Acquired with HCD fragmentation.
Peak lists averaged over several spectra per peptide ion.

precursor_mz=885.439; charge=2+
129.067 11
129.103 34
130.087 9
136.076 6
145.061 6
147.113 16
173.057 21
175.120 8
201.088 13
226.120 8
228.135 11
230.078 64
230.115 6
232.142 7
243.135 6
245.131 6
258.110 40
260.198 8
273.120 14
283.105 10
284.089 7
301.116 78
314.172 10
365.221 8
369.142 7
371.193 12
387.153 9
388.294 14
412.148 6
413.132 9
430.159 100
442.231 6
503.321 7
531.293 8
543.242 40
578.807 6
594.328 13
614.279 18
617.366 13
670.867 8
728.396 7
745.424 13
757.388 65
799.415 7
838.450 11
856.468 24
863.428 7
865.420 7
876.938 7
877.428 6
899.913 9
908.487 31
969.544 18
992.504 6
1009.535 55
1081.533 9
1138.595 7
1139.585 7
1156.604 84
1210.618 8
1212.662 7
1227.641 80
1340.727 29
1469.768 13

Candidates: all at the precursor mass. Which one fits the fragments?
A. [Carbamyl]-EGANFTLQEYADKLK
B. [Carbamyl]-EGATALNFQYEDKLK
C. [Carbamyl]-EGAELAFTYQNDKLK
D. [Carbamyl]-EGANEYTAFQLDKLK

C, which is [Carbamyl]-EGAELAFTYQNDKLK.

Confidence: very high
Peak assignments: 129.067 int. GA, 129.103 y1-H2O, 130.087 y1-NH3, 136.076 imm(Y), 145.061 a1, 147.113 y1, 173.057 b1, 201.088 int. AE, 230.078 b2, 243.135 int. EL, 258.110 int. GAE, 260.198 y2, 273.120 a3, 283.105 b3-H2O, 301.116 b3, 314.172 int. AEL, 371.193 int. GAEL, 388.294 y3, 412.148 b4-H2O, 430.159 b4, 503.321 y4, 543.242 b5, 578.807 y9^2, 614.279 b6, 617.366 y5, 670.867 y11^2, 728.396 y6-NH3, 745.424 y6, 799.415 y14^2, 908.487 y7, 992.504 y8-NH3, 1009.535 y8, 1138.595 y9-H2O, 1139.585 y9-NH3, 1156.604 y9, 1210.618 y10-NH3, 1227.641 y10, 1340.727 y11, 1469.768 y12